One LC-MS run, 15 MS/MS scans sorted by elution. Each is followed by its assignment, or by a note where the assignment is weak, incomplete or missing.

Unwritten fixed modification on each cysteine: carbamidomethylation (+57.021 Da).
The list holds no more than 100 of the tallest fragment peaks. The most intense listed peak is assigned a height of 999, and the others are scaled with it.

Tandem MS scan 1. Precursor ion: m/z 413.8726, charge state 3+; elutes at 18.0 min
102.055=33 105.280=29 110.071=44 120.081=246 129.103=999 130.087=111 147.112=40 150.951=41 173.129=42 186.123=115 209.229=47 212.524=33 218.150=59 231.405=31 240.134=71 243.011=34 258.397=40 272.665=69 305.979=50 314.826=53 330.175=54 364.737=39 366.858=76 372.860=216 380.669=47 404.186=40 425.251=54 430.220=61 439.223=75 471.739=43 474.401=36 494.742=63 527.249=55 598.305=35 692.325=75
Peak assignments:
- 147.112: y1 +K
- 218.150: y2 +A
- 129.103: b2²⁺ +KK
- 130.087: y1-NH3
Ranked matches:
1) KKPGMTMSCAK at M+1 (doubtful, 35%)
2) TVEAFDADMLK (doubtful, 10%)

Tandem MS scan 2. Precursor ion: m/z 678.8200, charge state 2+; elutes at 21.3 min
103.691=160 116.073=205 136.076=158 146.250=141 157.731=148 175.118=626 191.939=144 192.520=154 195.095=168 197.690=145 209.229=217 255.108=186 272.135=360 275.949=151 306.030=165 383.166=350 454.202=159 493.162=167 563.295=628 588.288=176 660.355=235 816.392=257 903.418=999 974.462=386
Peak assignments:
- 175.118: y1 +R
- 588.288: y6
- 816.392: y8 +VE
- 903.418: y9 +S
- 974.462: y10 +A
- 255.108: b3 +(+26)-GGN
- 383.166: b4 +Q
- 454.202: b5 +A
Ranked matches:
1) (+26)-GGNQASVENGNAGR (tentative, 40%)

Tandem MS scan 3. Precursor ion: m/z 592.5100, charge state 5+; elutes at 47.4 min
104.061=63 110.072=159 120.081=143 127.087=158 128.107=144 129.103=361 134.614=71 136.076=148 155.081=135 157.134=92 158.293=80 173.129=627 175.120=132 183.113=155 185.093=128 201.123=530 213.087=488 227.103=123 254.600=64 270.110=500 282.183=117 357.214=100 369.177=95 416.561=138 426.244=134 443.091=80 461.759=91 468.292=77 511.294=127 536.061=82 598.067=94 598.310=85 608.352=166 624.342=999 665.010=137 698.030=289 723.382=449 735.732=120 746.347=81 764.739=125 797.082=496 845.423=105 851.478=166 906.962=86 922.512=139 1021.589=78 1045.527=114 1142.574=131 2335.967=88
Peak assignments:
- 175.120: y1 +R
- 608.352: y5
- 723.382: y6 +D
- 851.478: y7 +K
- 426.244: y7²⁺
- 922.512: y8 +A
- 461.759: y8²⁺
- 1021.589: y9 +V
- 511.294: y9²⁺
- 624.342: y11²⁺ +PE
- 416.561: y11³⁺
- 665.010: y17³⁺
- 698.030: y18³⁺ +V
- 735.732: y19³⁺ +L
- 764.739: y20³⁺ +S
- 797.082: y21³⁺ +P
- 201.123: b2 +VT
- 357.214: b4 +VG
- 906.962: y16-NH3²⁺
- 183.113: b2-H2O
- 282.183: b3-H2O
- 1045.527: b20-NH3²⁺
- 173.129: a2
- 127.087: GP-CO internal
- 155.081: GP internal
- 185.093: PS internal
- 213.087: PD internal
- 227.103: PE internal
- 270.110: GPD internal
- 369.177: VGPD internal
- 120.081: imm F
- 136.076: imm Y
Ranked matches:
1) VTVGPDPSLVYRPDVDPEVAKDKASFR at M+1 (confident, 99%)
Modified residues: none
Calculated mass: 2956.5294 Da
Bonds covered: 14 of 26
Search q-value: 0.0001
Source protein: Inositol oxygenase (MIOX, Q9UGB7)
Species: Homo sapiens

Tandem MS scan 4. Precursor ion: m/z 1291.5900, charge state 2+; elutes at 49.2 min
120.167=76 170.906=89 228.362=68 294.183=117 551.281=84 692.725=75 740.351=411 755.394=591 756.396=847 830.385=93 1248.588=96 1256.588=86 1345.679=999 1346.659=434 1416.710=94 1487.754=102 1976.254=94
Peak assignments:
- 740.351: y6
- 1345.679: y12
- 1416.710: y13 +A
- 1487.754: y14 +A
- 294.183: PPV internal
Ranked matches:
1) FQASEEESWAAPPPVSQPPPCNR at M+1 (tentative, 50%)
2) FQ(deam)ASEEESWAAPPPVSQPPPCNR (doubtful, 10%)

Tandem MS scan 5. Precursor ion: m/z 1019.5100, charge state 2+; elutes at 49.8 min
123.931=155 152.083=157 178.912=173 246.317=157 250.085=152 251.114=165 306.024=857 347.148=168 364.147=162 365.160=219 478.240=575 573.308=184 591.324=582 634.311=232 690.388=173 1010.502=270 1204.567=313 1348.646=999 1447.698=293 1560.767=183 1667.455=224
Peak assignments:
- 634.311: y5
- 1204.567: y11
- 1348.646: y13 +GS
- 1447.698: y14 +V
- 1560.767: y15 +L
- 251.114: b2 +(ac)-HA
- 365.160: b3 +N
- 478.240: b4 +L
- 591.324: b5 +L
- 690.388: b6 +V
- 347.148: b3-H2O
- 573.308: b5-H2O
- 152.083: a1
- 1010.502: p-H2O²⁺
Ranked matches:
1) (ac)-HANLLVGSPSALSDQTTER (tentative, 40%)

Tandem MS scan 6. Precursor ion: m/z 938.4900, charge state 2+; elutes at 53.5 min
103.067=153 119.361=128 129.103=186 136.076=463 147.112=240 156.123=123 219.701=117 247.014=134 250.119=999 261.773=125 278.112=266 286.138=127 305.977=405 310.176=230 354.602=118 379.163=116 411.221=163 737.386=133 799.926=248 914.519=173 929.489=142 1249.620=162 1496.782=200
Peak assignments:
- 147.112: y1 +K
- 310.176: y2 +Y
- 411.221: y3 +T
- 914.519: y7
- 1496.782: y13
- 278.112: b2 +NY
- 379.163: b3 +T
- 129.103: y1-H2O
- 250.119: a2
- 929.489: p-NH3²⁺
- 136.076: imm Y
Ranked matches:
1) NYTSGPLLDRVFTTYK at M+1 (fairly confident, 90%)
Modified residues: none
Calculated mass: 1873.9574 Da
Bonds covered: 6 of 15
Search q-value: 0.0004
Source protein: Inositol oxygenase (MIOX, Q9UGB7)
Species: Homo sapiens

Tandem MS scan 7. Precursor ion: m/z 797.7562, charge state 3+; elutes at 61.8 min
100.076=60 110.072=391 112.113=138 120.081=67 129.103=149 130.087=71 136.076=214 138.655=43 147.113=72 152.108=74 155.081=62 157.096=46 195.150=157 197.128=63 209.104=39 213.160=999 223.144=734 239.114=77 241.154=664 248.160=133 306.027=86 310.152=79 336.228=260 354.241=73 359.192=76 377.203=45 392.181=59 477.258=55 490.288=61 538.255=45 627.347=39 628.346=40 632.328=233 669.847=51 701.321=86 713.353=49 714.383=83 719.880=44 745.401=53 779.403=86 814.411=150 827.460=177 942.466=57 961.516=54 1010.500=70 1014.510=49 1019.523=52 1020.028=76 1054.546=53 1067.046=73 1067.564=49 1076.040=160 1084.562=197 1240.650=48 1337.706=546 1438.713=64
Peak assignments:
- 147.113: y1 +K
- 248.160: y2 +T
- 377.203: y3 +E
- 490.288: y4 +I
- 627.347: y5 +H
- 714.383: y6 +S
- 827.460: y7 +L
- 1084.562: y10 +AAD
- 1240.650: y12 +GV
- 1337.706: y13 +P
- 719.880: y14²⁺ +T
- 1019.523: y19²⁺
- 241.154: b2 +(+26)-LT
- 354.241: b3 +L
- 632.328: b5 +YD
- 745.401: b6 +I
- 477.258: b8²⁺ +AH
- 1054.546: b9 +T
- 129.103: y1-H2O
- 130.087: y1-NH3
- 359.192: y3-H2O
- 779.403: y15-H2O²⁺
- 1010.500: y19-H2O²⁺
- 1067.046: y20-H2O²⁺
- 223.144: b2-H2O
- 336.228: b3-H2O
- 112.113: a1
- 213.160: a2
- 155.081: PG internal
- 157.096: GV internal
- 209.104: AH internal
- 239.114: HT internal
- 310.152: AHT internal
- 392.181: LYD internal
- 110.072: imm H
- 136.076: imm Y
- 1020.028: y19²⁺ isotope
Ranked matches:
1) (+26)-LTLYDIAHTPGVAADLSHIETK (fairly confident, 85%)
Modified residues: an acetaldehyde adduct on the N-terminus
Calculated mass: 2390.2482 Da
Bonds covered: 15 of 21
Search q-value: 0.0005
Source protein: Malate dehydrogenase, mitochondrial (MDH2, P40926)
Species: Homo sapiens

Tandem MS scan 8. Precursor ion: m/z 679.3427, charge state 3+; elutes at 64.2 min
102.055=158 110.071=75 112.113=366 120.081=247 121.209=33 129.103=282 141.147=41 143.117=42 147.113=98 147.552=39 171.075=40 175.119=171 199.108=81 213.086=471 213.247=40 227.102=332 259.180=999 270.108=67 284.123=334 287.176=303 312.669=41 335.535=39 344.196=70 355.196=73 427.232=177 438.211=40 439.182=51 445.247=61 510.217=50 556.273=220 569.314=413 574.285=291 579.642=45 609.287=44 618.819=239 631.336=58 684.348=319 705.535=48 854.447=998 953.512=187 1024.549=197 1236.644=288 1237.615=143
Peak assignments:
- 175.119: y1 +R
- 569.314: y5
- 684.348: y6 +D
- 854.447: y8 +GL
- 953.512: y9 +V
- 1024.549: y10 +A
- 1236.644: y12 +PD
- 618.819: y12²⁺
- 287.176: b2 +(+26)-FL
- 344.196: b3 +G
- 445.247: b4 +T
- 574.285: b5 +E
- 427.232: b4-H2O
- 556.273: b5-H2O
- 259.180: a2
- 199.108: EP-CO internal
- 213.086: PD internal
- 227.102: EP internal
- 284.123: PDA internal
- 439.182: PEPD internal
- 510.217: PEPDA internal
- 609.287: PEPDAV internal
- 102.055: imm E
- 110.071: imm H
- 120.081: imm F
Ranked matches:
1) (+26)-FLGTEPEPDAVGLDSGHIR (fairly confident, 85%)
Modified residues: an acetaldehyde adduct on the N-terminus
Calculated mass: 2035.0011 Da
Bonds covered: 11 of 18
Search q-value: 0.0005
Source protein: Thiosulfate sulfurtransferase (TST, Q16762)
Species: Homo sapiens

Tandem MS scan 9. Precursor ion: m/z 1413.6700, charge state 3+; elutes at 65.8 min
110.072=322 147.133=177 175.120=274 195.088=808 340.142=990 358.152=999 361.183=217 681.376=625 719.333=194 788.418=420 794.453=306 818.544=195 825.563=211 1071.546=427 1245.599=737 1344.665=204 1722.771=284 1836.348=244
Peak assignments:
- 175.120: y1 +R
- 361.183: y3 +AD
- 788.418: y7
- 1071.546: y10 +PAD
- 1245.599: y12 +SS
- 1344.665: y13 +V
- 1722.771: y31²⁺
- 195.088: b2 +HG
- 358.152: b3 +Y
- 681.376: b6 +PLI
- 794.453: b7 +I
- 340.142: b3-H2O
- 110.072: imm H
Ranked matches:
1) HGYPLIIYDVFPDACKEFQ(deam)DAGEQVVSSPADVAEKADR at M+1 (tentative, 40%)
2) HGYPLIIYDVFPDACKEFQDAGEQ(deam)VVSSPADVAEKADR at M+1 (doubtful, 30%)
3) HGYPLIIYDVFPDACKEFQDAGEQVVSSPADVAEKADR at M+2 (doubtful, 20%)
Source protein: 3-hydroxyisobutyrate dehydrogenase, mitochondrial (HIBADH, P31937)
Species: Homo sapiens

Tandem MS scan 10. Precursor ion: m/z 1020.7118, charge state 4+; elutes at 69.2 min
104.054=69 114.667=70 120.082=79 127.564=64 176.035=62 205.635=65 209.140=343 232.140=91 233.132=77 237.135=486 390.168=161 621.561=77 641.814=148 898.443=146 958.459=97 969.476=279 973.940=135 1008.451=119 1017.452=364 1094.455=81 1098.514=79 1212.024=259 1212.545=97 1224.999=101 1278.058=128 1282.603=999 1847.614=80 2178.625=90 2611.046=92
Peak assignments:
- 232.140: y2 +GR
- 898.443: y8
- 969.476: y9 +A
- 1098.514: y10 +E
- 1282.603: y12 +PS
- 641.814: y12²⁺
- 237.135: b2 +HV
- 958.459: b9
- 973.940: b17²⁺
- 1017.452: b18²⁺ +S
- 1212.024: b21²⁺ +PYE
- 1008.451: b18-H2O²⁺
- 209.140: a2
- 390.168: PYE internal
- 104.054: imm M
- 120.082: imm F
Ranked matches:
1) HVPGASFFDIEECR(me)DTASPYEMMLPSEAGFAEYVGR (doubtful, 10%)
2) HVPGASFFDIE(me)ECRDTASPYEMMLPSEAGFAEYVGR (doubtful, 10%)
3) HVPGASFFDIEE(me)CRDTASPYEMMLPSEAGFAEYVGR (doubtful, 5%)
4) HVPGASFFD(me)IEECRDTASPYEMMLPSEAGFAEYVGR (doubtful, 5%)

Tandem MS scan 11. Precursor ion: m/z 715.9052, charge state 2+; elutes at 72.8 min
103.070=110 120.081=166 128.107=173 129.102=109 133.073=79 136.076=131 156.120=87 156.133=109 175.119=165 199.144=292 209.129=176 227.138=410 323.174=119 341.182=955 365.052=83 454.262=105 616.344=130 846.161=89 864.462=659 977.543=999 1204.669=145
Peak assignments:
- 175.119: y1 +R
- 616.344: y5
- 864.462: y7 +FT
- 977.543: y8 +L
- 1204.669: y10 +NI
- 227.138: b2 +(ac)-LA
- 341.182: b3 +N
- 454.262: b4 +I
- 209.129: b2-H2O
- 323.174: b3-H2O
- 128.107: a1
- 199.144: a2
- 120.081: imm F
Ranked matches:
1) (ac)-LANILFTQELAR (leaning, 75%)

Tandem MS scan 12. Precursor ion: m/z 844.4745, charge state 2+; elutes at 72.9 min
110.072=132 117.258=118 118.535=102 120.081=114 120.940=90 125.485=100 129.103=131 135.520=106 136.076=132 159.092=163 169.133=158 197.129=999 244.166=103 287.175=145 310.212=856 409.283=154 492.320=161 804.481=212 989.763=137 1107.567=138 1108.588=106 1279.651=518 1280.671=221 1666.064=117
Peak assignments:
- 804.481: y8
- 1107.567: y11 +STD
- 1279.651: y13 +TA
- 197.129: b2 +(+26)-VA
- 310.212: b3 +L
- 409.283: b4 +V
- 492.320: b5-H2O
- 169.133: a2
- 120.081: imm F
Ranked matches:
1) (+26)-VALVTASTDGIGFAIAR (tentative, 40%)

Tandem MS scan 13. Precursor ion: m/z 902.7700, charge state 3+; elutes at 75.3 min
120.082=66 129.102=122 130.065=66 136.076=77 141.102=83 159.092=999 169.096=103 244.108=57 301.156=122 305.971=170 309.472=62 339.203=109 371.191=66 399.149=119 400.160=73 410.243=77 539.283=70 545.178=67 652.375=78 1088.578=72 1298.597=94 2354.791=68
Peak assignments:
- 169.096: b2 +AP
- 410.243: b4 +LQ
- 539.283: b5 +E
- 652.375: b6 +L
- 141.102: a2
- 244.108: GW internal
- 339.203: PLQ internal
- 371.191: LQE internal
- 120.082: imm F
- 159.092: imm W
Ranked matches:
1) APLQELSPAEEEALRMDFTSNGWL at M+2 (doubtful, 35%)
2) APLQELSPAEEEALRMDFTSN(deam)GWL at M+1 (doubtful, 25%)

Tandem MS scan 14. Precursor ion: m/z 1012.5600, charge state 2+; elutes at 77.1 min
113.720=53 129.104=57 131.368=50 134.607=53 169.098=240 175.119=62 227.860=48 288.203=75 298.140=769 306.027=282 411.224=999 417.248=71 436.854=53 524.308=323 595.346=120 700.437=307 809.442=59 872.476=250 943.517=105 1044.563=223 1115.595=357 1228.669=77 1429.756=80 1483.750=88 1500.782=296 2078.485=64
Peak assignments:
- 175.119: y1 +R
- 288.203: y2 +L
- 417.248: y3 +E
- 700.437: y6 +GLI
- 872.476: y8 +GD
- 943.517: y9 +A
- 1044.563: y10 +T
- 1115.595: y11 +A
- 1228.669: y12 +L
- 1429.756: y14 +NS
- 1500.782: y15 +A
- 169.098: b2 +(+26)-AA
- 298.140: b3 +E
- 411.224: b4 +L
- 524.308: b5 +I
- 595.346: b6 +A
- 1483.750: y15-NH3
Ranked matches:
1) (+26)-AAELIANSLATAGDGLIELR (fairly confident, 90%)
Modified residues: an acetaldehyde adduct on the N-terminus
Calculated mass: 2023.0950 Da
Bonds covered: 14 of 19
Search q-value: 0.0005
Source protein: Prohibitin 1 (PHB1, P35232)
Species: Homo sapiens

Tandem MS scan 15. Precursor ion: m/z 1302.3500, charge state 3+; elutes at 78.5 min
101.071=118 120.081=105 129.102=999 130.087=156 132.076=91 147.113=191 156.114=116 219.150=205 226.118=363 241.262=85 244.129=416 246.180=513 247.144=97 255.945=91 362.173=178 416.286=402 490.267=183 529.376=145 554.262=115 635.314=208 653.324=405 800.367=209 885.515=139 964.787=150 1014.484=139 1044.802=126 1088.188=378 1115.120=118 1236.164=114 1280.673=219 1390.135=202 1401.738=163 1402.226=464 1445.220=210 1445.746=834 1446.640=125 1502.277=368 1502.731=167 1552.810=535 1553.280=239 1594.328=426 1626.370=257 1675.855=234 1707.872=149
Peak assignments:
- 147.113: y1 +K
- 246.180: y2 +V
- 416.286: y4 +AV
- 529.376: y5 +L
- 1115.120: y20²⁺
- 1236.164: y22²⁺ +IE
- 1402.226: y25²⁺ +GFQ
- 1445.746: y26²⁺ +S
- 1502.277: y27²⁺ +I
- 1552.810: y28²⁺ +T
- 1626.370: y29²⁺ +M(ox)
- 1707.872: y30²⁺ +Y
- 247.144: b2 +VF
- 362.173: b3 +D
- 490.267: b4 +K
- 653.324: b5 +Y
- 800.367: b6 +M(ox)
- 1014.484: b8 +TI
- 1390.135: b24²⁺
- 129.102: y1-H2O
- 130.087: y1-NH3
- 1594.328: y29-CH4SO²⁺
- 635.314: b5-H2O
- 219.150: a2
- 1280.673: p-CH4SO³⁺
- 244.129: DK internal
- 554.262: FDKY internal
- 101.071: imm Q
- 120.081: imm F
Ranked matches:
1) VFDKYM(ox)TISGFQIEETIDRETSGN(deam)LEQLLLAVVK at M+1 (leaning, 75%)
2) VFDKYM(ox)TISGFQ(deam)IEETIDRETSGNLEQLLLAVVK at M+1 (doubtful, 10%)
Source protein: Annexin A5 (ANXA5, P08758)
Species: Homo sapiens

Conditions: Organism: Homo sapiens. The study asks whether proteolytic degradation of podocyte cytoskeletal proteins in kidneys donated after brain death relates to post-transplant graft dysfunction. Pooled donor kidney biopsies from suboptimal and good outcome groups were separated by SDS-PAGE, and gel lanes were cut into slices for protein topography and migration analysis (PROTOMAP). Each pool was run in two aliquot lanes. Sample details: run type: fraction series; material: kidney cortex biopsy, pooled; fraction: gel slice 17. Cleaved with trypsin. Data acquired on Q Exactive HF.